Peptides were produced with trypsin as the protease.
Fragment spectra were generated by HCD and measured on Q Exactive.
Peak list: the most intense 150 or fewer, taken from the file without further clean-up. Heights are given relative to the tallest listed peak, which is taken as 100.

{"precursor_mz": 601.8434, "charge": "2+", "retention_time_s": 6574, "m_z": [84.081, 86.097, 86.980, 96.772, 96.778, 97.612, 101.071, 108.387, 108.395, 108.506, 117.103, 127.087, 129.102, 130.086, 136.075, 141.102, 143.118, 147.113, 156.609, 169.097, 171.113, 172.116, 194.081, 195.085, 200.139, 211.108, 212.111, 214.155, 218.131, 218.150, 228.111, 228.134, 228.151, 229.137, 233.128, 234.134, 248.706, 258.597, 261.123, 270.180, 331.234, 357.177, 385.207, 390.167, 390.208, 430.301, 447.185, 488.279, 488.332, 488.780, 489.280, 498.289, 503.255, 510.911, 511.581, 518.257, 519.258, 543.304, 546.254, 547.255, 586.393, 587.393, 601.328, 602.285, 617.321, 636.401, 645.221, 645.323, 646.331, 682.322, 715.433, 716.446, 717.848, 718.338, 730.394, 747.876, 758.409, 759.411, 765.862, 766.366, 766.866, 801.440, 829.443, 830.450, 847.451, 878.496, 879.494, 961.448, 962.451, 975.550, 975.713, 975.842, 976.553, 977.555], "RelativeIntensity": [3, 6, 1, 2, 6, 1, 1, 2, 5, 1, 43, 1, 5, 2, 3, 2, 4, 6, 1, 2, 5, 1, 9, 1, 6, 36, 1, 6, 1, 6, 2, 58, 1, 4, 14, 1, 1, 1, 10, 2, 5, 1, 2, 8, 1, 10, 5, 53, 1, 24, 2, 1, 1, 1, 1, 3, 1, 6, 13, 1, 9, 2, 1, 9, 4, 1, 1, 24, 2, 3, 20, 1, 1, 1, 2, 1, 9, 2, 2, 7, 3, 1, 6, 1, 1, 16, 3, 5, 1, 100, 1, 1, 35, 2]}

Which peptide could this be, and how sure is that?
VQPYEGVVIAK (confidence 99%)

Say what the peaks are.
* 84.081 = immonium K-17
* 86.097 = immonium L/I
* 101.071 = immonium Q
* 129.102 = y1-18
* 130.086 = y1-17
* 136.075 = immonium Y
* 147.113 = y1
* 200.139 = a2
* 211.108 = b2-17
* 212.111 = b2-17 isotope
* 218.150 = y2
* 228.134 = b2
* 229.137 = b2 isotope
* 233.128 = internal PY-28
* 234.134 = internal PY-28 isotope
* 261.123 = internal PY
* 331.234 = y3
* 385.207 = internal EGVV
* 390.167 = internal PYE
* 430.301 = y4
* 447.185 = internal PYEG
* 488.279 = y9^2+
* 488.780 = y9^2+ isotope
* 489.280 = y9^2+ 2nd isotope
* 543.304 = y10-18^2+
* 546.254 = internal PYEGV
* 547.255 = internal PYEGV isotope
* 586.393 = y6
* 587.393 = y6 isotope
* 645.323 = internal PYEGVV
* 646.331 = internal PYEGVV isotope
* 715.433 = y7
* 878.496 = y8
* 879.494 = y8 isotope
* 975.550 = y9
* 976.553 = y9 isotope
* 977.555 = y9 2nd isotope